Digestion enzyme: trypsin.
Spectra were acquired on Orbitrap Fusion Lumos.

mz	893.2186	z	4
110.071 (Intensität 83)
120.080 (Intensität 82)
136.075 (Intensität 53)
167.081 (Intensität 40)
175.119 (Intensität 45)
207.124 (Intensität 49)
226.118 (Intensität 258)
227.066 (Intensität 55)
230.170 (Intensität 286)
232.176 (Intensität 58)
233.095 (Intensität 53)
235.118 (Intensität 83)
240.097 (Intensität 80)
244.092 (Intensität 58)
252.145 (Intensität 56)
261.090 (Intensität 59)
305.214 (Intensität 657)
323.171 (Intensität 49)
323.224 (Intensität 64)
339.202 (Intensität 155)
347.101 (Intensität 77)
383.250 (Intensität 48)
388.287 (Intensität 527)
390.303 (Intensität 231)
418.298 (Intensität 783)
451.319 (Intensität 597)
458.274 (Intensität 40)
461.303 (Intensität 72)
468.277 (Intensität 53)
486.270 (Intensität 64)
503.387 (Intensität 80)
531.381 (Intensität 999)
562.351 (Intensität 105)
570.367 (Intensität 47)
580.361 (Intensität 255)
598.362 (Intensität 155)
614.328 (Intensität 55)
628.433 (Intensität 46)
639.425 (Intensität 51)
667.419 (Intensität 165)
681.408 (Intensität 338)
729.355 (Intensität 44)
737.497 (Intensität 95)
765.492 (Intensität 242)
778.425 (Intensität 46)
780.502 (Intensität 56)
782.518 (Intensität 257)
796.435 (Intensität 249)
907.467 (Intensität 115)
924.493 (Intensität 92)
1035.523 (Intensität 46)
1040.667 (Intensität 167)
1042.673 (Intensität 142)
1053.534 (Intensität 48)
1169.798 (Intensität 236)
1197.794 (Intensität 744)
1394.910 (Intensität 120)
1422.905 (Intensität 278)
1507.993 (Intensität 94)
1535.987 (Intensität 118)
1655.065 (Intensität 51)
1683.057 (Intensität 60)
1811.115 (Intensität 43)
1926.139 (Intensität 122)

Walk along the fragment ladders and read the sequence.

The precursor is at m/z 893.2186, its charge is 4+, and its neutral mass is 3568.845 Da.

y series (read from the C-terminus; start 19.018, water plus a proton):
y1 451.319: +432.301 = K(+304.21)
y2 580.361: +129.042 = E
y3 681.408: +101.047 = T
y4 796.435: +115.027 = D
y5 924.493: +128.058 = Q
y6 1053.534: +129.041 = E
From the last y ion to the whole peptide (MH+): 2516.32 = an unresolved gap

The b series goes from the N-terminus, and its starting value is a proton (1.007):
b1 418.298: +417.291 = L/I with the terminal +304.21
b2 531.381: +113.083 = L/I
b3 628.433: +97.052 = P
b4 765.492: +137.059 = H
b5 1197.794: +432.302 = K(+304.21)
b7 1422.905: +225.111 = possibly P + Q
b8 1535.987: +113.082 = L/I
b9 1683.057: +147.070 = F
b10 1811.115: +128.058 = Q
b11 1926.139: +115.024 = D

The complement of y 1053.534 lies 591.19 from b 1926.139: an unresolved gap

What the steps support is [TMTpro]-LLPHK[TMTpro](225.111 Da)LFQD(591.19 Da)EQDTEK[TMTpro]; they leave the rest open. L is written for L/I.

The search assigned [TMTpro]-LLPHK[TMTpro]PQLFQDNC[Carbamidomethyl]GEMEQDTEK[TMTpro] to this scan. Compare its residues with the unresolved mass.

225.111 = PQ (calculated 225.111)
591.19 = NC[Carbamidomethyl]GEM (calculated 591.178)
The peptide's calculated mass is 3568.848 Da.

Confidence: near certain, 99%
Explained peaks:
110.071 → immonium H
120.080 → immonium F
207.124 → internal-PH-CO
226.118 → internal-PQ
233.095 → internal-EM-CO
235.118 → internal-PH
244.092 → internal-QD
261.090 → internal-EM
305.214 → intact tag
339.202 → internal-PQL
347.101 → internal-C[Carbamidomethyl]GE
383.250 → b4^2+
390.303 → a1
418.298 → b1
451.319 → y1
486.270 → internal-PQLF
503.387 → a2
531.381 → b2
562.351 → y2-H2O
570.367 → internal-HK[TMTpro]
580.361 → y2
614.328 → internal-PQLFQ
628.433 → b3
667.419 → internal-PHK[TMTpro]
681.408 → y3
729.355 → internal-PQLFQD
737.497 → a4
765.492 → b4
778.425 → y4-H2O
780.502 → internal-LPHK[TMTpro]
796.435 → y4
907.467 → y5-NH3
924.493 → y5
1035.523 → y6-H2O
1053.534 → y6
1169.798 → a5
1197.794 → b5
1394.910 → a7
1422.905 → b7
1507.993 → a8
1535.987 → b8
1655.065 → a9
1683.057 → b9
1811.115 → b10
1926.139 → b11